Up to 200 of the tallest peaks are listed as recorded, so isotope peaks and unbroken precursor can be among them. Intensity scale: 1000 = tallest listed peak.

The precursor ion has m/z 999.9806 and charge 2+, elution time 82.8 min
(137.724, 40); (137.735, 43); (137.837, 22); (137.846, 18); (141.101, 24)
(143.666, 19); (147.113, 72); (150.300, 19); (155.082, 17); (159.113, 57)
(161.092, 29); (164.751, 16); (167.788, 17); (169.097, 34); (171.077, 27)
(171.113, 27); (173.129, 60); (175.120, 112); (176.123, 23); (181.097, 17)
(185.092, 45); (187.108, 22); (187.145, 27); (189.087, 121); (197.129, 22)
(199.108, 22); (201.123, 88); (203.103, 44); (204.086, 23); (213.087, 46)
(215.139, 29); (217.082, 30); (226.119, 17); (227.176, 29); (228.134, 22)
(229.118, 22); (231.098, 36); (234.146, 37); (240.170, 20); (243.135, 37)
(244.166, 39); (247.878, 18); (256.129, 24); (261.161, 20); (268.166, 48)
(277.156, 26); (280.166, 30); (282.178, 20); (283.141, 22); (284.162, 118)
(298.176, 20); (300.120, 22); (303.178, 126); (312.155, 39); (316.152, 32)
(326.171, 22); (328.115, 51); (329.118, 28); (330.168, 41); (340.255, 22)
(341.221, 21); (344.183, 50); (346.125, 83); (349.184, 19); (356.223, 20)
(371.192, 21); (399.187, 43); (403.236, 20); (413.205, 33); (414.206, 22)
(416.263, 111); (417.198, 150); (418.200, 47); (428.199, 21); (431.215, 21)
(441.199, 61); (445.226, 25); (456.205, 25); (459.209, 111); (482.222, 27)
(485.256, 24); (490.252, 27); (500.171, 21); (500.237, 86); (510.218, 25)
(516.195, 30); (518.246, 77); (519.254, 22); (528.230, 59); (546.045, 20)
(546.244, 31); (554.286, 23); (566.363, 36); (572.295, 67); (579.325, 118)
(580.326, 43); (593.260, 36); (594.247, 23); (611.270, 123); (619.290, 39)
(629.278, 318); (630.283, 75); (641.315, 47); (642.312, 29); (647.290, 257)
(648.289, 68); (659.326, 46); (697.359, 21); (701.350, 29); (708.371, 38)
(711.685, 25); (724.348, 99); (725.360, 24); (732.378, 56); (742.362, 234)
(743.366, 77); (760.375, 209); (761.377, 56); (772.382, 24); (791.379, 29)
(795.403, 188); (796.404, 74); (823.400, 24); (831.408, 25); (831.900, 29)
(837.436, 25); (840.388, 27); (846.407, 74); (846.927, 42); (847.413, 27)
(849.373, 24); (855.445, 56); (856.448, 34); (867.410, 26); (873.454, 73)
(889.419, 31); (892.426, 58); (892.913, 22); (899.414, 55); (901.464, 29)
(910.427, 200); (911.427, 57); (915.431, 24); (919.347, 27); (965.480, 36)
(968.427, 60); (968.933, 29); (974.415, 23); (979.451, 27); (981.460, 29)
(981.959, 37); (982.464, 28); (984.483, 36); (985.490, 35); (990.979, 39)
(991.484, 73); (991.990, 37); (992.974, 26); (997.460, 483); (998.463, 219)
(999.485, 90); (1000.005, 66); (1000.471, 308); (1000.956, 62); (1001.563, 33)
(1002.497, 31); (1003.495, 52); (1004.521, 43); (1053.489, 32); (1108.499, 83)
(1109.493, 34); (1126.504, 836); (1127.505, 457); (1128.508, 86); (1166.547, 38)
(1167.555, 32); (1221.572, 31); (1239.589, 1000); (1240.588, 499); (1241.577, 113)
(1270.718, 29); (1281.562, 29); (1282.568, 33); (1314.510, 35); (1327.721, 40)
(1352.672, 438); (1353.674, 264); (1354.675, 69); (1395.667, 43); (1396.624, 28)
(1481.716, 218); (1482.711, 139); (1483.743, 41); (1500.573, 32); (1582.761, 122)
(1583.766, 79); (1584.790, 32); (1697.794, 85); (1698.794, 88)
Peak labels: 175.120 y1 +R, 303.178 y2 +Q, 416.263 y3 +L, 579.325 y4 +Y, 708.371 y5 +E, 795.403 y6 +S, 910.427 y7 +D, 997.460 y8 +S, 1126.504 y9 +E, 1239.589 y10 +I, 1352.672 y11 +I, 1481.716 y12 +E, 1582.761 y13 +T, 1697.794 y14 +D, 189.087 b2 +TS, 417.198 b4 +LD, 518.246 b5 +T, 647.290 b6 +E, 760.375 b7 +I, 873.454 b8 +I, 1002.497 b9 +E, 892.426 y7-18, 979.451 y8-18, 1108.499 y9-18, 1221.572 y10-18, 840.388 y14-18(2+), 171.077 b2-18, 284.162 b3-18, 399.187 b4-18, 500.237 b5-18, 629.278 b6-18, 742.362 b7-18, 855.445 b8-18, 984.483 b9-18, 161.092 a2, 490.252 a5, 619.290 a6, 732.378 a7, 990.979 precursor-18(2+), 173.129 internal SL-28, 201.123 internal SL, 203.103 internal TE-28, 213.087 internal TE-18, 215.139 internal EI-28, 217.082 internal DT, 227.176 internal II, 229.118 internal LD, 231.098 internal TE, 243.135 internal EI, 277.156 internal YL, 312.155 internal LDT-18, 316.152 internal SLD, 326.171 internal TEI-18, 328.115 internal DTE-18, 330.168 internal LDT, 344.183 internal TEI, 346.125 internal DTE, 459.209 internal LDTE, 176.123 y1 M+1, 418.200 b4 M+1, 519.254 b5 M+1, 580.326 y4 M+1, 630.283 b6-18 M+1, 648.289 b6 M+1, 743.366 b7-18 M+1, 761.377 b7 M+1, 796.404 y6 M+1, 856.448 b8-18 M+1, 911.427 y7 M+1, 985.490 b9-18 M+1, 991.484 precursor-18(2+) M+1, 991.990 precursor-18(2+) M+2, 998.463 y8 M+1, 1109.493 y9-18 M+1, 1127.505 y9 M+1, 1128.508 y9 M+2, 1240.588 y10 M+1, 1353.674 y11 M+1, 1354.675 y11 M+2, 1482.711 y12 M+1, 1583.766 y13 M+1, 1698.794 y14 M+1
Possible peptides: {"TSLDTEIIESDSEYLQR": "secure"}
Modifications: none
Precursor mass error: +1.9 ppm
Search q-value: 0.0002
Measured neutral mass: 1997.947 Da
Order not fixed by the main ion series: T1-S2

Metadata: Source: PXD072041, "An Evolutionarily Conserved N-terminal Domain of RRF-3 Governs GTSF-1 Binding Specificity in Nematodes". The study's record names Caenorhabditis briggsae and Pristionchus pacificus. Conditions of this sample: material: whole animals (gravid adults); genotype: wild type; treatment: IgG control (rabbit IgG); time: adult; extract: immunoprecipitation. Proteolytic enzyme: trypsin. Instrument = Q Exactive Plus; fragmentation = HCD.